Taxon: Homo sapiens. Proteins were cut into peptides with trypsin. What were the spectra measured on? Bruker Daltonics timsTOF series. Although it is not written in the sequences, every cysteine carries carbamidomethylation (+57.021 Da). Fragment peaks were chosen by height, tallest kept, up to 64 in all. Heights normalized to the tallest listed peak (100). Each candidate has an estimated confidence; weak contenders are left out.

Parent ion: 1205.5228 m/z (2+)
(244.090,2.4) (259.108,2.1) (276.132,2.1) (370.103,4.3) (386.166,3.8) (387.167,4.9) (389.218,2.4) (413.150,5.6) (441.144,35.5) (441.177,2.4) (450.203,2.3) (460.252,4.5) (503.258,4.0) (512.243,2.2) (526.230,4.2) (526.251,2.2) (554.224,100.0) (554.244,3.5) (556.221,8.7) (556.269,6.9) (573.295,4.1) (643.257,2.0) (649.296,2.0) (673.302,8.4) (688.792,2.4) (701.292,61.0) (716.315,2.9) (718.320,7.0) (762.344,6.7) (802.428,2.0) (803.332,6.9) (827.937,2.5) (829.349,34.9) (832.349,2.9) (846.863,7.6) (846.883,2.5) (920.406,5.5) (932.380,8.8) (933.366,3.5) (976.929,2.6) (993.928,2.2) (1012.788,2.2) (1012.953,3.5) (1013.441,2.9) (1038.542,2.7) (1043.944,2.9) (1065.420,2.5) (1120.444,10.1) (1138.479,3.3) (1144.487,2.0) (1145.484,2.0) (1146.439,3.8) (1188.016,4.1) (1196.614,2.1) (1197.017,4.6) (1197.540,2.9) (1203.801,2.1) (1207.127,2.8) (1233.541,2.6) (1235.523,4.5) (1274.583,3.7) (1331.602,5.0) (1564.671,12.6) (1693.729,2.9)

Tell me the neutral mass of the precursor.
The calculation (m/z − 1.00728) × 2 returns 2409.031 Da.

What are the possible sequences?
#1 CPEALFQPSFLGMESCGIHET	99%

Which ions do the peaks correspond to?
386.17: y3, 389.22: int LFQ, 460.25: int ALFQ, 556.27: y5, 716.32: y6, 718.32: b6, 803.33: y7, 829.35: b7-NH3, 846.86: y15^2+, 920.41: y16^2+, 932.38: y8, 976.93: y17^2+, 1013.44: b9-NH3, 1120.44: y10, 1197.02: parent-NH3^2+, 1233.54: y11, 1564.67: y14